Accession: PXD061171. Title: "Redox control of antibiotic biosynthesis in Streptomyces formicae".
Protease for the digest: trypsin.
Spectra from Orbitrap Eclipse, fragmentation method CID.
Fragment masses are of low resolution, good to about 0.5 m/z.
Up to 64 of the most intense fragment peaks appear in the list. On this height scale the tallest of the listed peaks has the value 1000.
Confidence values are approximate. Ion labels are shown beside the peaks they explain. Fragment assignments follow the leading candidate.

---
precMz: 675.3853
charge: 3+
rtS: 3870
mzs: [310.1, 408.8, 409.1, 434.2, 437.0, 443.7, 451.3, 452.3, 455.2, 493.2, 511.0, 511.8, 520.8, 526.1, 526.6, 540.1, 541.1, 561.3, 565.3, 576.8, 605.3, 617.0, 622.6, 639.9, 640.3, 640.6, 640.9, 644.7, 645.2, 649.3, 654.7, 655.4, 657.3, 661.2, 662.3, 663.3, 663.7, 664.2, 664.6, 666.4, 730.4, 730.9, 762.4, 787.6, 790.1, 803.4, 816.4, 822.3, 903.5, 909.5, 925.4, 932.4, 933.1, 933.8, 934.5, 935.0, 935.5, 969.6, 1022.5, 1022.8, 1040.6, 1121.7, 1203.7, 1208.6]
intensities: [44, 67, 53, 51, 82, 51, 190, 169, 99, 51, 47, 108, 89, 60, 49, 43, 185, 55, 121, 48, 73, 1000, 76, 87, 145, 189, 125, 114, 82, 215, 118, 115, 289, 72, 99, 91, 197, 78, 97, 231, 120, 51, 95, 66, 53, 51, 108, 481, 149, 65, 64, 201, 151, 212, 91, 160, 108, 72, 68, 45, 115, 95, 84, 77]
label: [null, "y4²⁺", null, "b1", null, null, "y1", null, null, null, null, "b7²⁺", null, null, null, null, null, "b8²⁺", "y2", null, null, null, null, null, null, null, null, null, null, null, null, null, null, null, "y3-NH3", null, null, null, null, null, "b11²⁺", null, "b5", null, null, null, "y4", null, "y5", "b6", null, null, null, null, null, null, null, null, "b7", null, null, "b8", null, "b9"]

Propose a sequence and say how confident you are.
1. [+304.2071]-EAGTVFLVSHNNK[+304.2071] | 99%

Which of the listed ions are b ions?
b1, b5, b6, b7, b8, b9 and b11.